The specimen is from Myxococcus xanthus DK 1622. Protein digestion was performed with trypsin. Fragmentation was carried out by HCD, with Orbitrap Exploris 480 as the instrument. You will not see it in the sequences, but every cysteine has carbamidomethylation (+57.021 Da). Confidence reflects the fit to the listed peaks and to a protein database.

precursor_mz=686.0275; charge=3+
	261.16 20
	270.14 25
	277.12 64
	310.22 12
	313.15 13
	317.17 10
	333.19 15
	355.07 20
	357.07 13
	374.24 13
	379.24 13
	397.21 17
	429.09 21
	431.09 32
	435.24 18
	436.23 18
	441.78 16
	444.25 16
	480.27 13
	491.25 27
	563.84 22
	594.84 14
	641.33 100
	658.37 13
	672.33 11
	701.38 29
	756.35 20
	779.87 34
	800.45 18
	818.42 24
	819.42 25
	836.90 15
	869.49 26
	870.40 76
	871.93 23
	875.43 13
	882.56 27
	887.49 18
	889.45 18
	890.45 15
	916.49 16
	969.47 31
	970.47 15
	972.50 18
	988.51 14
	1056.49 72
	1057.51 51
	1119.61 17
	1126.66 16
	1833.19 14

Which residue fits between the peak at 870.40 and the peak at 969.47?
Gap 99.07: valine (V), residue mass 99.07.

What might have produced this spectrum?
FELTPLVSLSVNDPFYSK (confidence 0.99)

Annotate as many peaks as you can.
mz,ion
277.12,b2
397.21,y3
491.25,b4
641.33,y5
701.38,b6
756.35,y6
800.45,b7
869.49,b8-H2O
870.40,y7
887.49,b8
969.47,y8
1056.49,y9

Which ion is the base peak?
Peak at m/z 641.33, assigned y5: the last 5 residues (PFYSK), charge 1+.

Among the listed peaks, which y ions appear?
y3, y5, y6, y7, y8 and y9.

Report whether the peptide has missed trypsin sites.
Zero missed sites.

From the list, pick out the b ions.
b2, b4, b6, b7 and b8.